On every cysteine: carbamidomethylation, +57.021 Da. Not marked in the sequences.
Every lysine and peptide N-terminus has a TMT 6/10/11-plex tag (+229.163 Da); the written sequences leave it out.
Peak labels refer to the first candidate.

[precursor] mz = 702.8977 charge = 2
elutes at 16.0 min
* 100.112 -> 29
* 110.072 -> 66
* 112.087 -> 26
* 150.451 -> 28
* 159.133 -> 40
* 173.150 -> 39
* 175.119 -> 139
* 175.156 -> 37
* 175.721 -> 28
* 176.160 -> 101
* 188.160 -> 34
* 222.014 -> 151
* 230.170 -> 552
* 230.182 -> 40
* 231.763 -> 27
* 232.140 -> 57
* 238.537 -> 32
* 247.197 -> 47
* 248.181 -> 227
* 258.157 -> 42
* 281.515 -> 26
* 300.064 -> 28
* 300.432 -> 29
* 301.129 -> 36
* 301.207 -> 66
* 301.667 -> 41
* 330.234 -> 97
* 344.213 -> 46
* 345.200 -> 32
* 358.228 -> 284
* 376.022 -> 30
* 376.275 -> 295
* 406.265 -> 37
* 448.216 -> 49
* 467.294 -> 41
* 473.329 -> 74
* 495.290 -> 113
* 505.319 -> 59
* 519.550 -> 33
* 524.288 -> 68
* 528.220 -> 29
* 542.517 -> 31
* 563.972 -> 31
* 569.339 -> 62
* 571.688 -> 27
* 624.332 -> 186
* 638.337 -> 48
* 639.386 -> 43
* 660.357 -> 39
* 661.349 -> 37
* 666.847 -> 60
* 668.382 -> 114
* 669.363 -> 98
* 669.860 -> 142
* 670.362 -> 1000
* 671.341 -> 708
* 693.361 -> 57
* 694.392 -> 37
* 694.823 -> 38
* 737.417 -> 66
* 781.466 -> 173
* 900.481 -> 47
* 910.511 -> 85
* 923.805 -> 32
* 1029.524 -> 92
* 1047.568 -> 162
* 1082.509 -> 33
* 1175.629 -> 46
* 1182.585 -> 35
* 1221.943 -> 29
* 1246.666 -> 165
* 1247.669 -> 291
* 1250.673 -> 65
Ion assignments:
- y1, 376.275
- y2, 505.319
- y3, 668.382
- y4, 781.466
- y5, 910.511
- y6, 1047.568
- y6²⁺, 524.288
- b1, 358.228
- b2, 495.290
- b3, 624.332
- b4, 737.417
- b5, 900.481
- b6, 1029.524
- a1, 330.234
- a2, 467.294
- prec-NH3²⁺, 694.392
- H immonium, 110.072
- intact tag, 230.170
First choice: QHELYEK
Est. probability: 99%
PTMs: only the fixed ones
Monoisotopic mass: 1403.7815 Da
Backbone bonds with an ion: 6 of 6
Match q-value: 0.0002

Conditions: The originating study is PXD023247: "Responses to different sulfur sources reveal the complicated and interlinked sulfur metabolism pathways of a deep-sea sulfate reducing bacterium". This one is from Oceanidesulfovibrio marinus. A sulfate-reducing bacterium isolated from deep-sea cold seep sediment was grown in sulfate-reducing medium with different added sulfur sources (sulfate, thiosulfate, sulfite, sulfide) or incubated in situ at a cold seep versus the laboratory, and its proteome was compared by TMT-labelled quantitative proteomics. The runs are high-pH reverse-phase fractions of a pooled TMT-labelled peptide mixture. The digesting enzyme was trypsin. Spectra were acquired by HCD fragmentation; the instrument was Q Exactive Plus.